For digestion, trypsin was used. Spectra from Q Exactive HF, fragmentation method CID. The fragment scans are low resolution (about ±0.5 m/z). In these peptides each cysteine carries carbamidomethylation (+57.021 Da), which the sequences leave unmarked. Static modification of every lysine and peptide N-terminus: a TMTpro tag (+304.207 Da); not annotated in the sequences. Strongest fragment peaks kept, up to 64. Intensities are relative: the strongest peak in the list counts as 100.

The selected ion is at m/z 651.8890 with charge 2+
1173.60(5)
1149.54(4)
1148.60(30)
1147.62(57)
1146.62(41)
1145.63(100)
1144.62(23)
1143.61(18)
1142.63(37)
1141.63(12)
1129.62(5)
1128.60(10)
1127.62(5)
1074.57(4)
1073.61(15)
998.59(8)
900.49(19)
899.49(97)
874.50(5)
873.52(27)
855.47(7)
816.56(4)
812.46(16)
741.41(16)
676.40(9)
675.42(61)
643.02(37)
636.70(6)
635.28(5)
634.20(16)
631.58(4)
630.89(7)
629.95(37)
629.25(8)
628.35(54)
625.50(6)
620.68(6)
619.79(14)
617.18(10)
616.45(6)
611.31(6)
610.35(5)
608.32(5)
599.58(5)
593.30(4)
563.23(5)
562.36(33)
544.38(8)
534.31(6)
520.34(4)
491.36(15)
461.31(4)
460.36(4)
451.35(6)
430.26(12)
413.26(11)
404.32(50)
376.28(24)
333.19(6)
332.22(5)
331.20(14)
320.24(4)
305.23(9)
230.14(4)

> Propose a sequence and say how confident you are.
VSALPTPASR
Confidence: very high, 99%

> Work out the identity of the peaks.
y3 333.19 | a1 376.28 | b1 404.32 | y4-NH3 413.26 | y4 430.26 | b2 491.36 | a3 534.31 | b3-H2O 544.38 | b3 562.36 | b3 iso1 563.23 | y6-H2O 610.35 | y6-NH3 611.31 | y6 628.35 | y6 iso1 629.25 | parent-H2O++ 643.02 | b4 675.42 | b4 iso1 676.40 | y7 741.41 | y8 812.46 | b6-H2O 855.47 | b6 873.52 | b6 iso1 874.50 | y9 899.49 | y9 iso1 900.49 | b9 1128.60 | b9 iso1 1129.62

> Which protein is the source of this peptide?
G2 and S phase-expressed protein 1 (GTSE1, Q9NYZ3), residues 527 to 536.